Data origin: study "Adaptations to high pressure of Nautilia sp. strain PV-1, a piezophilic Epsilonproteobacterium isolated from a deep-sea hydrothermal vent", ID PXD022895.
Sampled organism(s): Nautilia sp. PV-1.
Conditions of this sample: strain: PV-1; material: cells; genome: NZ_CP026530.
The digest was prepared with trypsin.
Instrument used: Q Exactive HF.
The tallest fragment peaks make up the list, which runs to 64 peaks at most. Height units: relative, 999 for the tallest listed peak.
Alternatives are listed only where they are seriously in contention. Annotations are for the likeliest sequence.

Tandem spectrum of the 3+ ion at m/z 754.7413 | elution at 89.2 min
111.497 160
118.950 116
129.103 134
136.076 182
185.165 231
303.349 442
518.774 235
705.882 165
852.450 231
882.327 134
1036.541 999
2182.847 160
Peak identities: 1036.541 (y10) | 518.774 (y10(2+)) | 852.450 (y8) | 185.165 (a2) | 136.076 (Imm-Y) | 705.882 (b13(2+))
Proposed sequence: VLDKLSTINNQPSTGTVGVYR (prob. 60%) / something else (prob. 40%)